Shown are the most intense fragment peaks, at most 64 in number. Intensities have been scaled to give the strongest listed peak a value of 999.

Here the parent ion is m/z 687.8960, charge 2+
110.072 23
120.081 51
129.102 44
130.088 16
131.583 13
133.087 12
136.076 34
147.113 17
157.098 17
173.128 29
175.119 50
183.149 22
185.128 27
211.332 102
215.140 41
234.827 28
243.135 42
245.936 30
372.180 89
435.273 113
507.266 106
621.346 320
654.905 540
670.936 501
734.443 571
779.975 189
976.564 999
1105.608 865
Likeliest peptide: GVLEELLWFIR [99%]
Chemical formula: C67H103N15O16
Theoretical neutral mass: 1373.7707 Da
Error: +4.9 ppm
Intensity explained: 65%
Bonds covered: 7 of 10
Species: Toxoplasma gondii
Assigned peaks:
* 175.12 = y1
* 435.27 = y3
* 621.35 = y4
* 734.44 = y5
* 976.56 = y7
* 1105.61 = y8
* 157.10 = b2
* 129.10 = a2
* 215.14 = LE-CO internal
* 243.14 = LE internal
* 372.18 = LEE internal
* 120.08 = Imm-F

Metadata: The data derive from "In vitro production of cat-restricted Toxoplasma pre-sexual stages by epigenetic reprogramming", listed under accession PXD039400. The study's record names Homo sapiens and Toxoplasma gondii RH. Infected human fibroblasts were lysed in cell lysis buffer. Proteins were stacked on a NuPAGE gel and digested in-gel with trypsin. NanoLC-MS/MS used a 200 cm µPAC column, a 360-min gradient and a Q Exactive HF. The sample: strain: RH AP2XII-1 mAID / AP2XI-2 mAID; material: infected human foreskin fibroblast cells; genotype: AP2XII-1 and AP2XI-2 conditional double knockdown (auxin-inducible degron); treatment: indole-3-acetic acid (AP2 depletion); time: 48 h; medium: DMEM with 10% fetal bovine serum. Protease: trypsin. The mass spectrometer used for acquisition was Q Exactive HF.